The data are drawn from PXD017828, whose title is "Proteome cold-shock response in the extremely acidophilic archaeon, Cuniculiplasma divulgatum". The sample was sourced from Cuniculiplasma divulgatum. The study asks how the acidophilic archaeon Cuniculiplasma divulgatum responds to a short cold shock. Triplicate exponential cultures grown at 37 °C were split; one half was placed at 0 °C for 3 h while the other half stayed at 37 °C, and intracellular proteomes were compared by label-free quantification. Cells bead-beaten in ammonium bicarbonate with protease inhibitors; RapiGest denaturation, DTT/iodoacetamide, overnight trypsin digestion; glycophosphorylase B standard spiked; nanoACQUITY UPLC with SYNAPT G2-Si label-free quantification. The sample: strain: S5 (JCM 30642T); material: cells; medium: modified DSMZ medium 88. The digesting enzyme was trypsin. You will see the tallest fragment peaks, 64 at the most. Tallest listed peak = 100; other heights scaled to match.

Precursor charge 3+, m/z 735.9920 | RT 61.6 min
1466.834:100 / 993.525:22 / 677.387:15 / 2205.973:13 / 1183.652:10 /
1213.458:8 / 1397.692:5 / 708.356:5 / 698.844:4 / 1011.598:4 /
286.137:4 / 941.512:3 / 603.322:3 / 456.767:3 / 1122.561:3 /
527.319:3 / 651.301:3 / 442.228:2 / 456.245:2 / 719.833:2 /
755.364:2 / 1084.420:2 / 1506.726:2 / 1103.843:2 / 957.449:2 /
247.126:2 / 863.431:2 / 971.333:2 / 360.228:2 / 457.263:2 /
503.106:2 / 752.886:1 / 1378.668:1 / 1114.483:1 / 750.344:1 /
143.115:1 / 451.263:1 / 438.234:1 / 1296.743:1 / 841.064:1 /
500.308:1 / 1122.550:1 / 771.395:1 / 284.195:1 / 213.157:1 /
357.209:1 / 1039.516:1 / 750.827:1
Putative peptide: EC[Carbamidomethyl]SFC[Carbamidomethyl]GTEIEPGTGMVYIR
Assignment confidence: 60%
Other contenders: other (confidence 40%)
Measured neutral mass: 2204.954 Da
Labelled peaks:
* 451.263 = y3
* 752.886 = y14-H2O^2+
* 971.333 = b8
* 993.525 = y9
* 1084.420 = b9
* 1122.561 = y10
* 1213.458 = b10
* 2205.973 = p